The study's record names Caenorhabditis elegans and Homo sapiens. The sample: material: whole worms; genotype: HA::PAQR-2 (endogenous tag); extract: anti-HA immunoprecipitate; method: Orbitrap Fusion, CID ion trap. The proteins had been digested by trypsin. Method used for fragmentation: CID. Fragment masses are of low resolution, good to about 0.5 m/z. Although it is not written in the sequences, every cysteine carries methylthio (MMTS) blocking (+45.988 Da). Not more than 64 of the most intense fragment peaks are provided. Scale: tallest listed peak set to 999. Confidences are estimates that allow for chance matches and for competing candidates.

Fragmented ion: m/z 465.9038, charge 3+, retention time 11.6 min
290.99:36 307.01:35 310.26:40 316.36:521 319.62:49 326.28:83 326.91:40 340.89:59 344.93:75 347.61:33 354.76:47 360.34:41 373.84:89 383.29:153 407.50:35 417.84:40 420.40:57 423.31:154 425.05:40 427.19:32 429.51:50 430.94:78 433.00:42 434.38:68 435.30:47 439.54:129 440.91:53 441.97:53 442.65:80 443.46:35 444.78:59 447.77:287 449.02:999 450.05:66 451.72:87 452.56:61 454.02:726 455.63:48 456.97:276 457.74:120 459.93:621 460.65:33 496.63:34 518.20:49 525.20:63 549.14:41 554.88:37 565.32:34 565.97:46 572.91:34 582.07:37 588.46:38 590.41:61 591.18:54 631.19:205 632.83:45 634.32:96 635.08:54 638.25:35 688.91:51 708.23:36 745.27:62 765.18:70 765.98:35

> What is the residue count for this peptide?
16 amino acid residues.

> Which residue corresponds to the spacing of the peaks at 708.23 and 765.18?
Between the peaks lies a gap of 56.95, matching glycine (G), for which the residue mass is 57.02.

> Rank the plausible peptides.
AGHKGEAGGP(ox)GGLGSK
ID confidence: good, 90%

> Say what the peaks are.
* 518.20 = y6
* 631.19 = y7
* 316.36 = y7++
* 745.27 = y9
* 634.32 = y14++
* 423.31 = y14+++
* 326.28 = b7++
* 708.23 = b8
* 765.18 = b9
* 383.29 = b9++
* 439.54 = b10++
* 459.93 = precursor-H2O+++

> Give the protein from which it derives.
Nematode cuticle collagen N-terminal domain-containing protein (col-165, Q966K5, Caenorhabditis elegans), residues 302 to 317.

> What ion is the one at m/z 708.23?
The ion at m/z 708.23 is b8, corresponding to the first 8 residues (AGHKGEAG), charge 1+.